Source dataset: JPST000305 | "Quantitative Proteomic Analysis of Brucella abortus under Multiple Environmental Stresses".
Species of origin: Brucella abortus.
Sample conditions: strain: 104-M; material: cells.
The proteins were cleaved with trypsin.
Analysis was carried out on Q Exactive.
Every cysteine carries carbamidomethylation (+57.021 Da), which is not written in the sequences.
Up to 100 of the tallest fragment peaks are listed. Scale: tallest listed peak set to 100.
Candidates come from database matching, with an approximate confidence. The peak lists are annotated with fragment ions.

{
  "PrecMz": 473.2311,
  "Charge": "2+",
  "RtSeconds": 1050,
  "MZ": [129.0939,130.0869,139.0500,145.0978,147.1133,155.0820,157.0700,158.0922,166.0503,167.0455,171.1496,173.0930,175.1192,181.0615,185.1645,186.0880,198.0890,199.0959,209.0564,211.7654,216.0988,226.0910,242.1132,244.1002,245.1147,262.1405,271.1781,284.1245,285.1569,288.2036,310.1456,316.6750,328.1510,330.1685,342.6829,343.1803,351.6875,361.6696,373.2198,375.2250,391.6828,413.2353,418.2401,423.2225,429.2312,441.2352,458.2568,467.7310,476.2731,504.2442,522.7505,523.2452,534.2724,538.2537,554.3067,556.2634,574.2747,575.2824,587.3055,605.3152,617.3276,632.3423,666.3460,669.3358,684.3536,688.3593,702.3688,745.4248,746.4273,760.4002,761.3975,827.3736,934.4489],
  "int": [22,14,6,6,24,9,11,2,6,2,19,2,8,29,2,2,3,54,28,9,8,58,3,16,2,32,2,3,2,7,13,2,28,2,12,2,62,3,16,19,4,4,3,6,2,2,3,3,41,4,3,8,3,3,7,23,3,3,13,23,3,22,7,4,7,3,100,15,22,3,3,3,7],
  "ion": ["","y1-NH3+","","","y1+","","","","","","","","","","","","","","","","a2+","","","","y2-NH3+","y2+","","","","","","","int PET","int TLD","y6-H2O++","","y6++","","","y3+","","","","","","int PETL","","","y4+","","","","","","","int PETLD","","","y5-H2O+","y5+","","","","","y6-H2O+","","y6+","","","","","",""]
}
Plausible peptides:
1) ENPETLDK 99%
Mods: none
Formula: C39H64N10O17
Precursor mass error: +2.7 ppm
Share of listed intensity explained: 46%
Cleavages seen: 6 of 7
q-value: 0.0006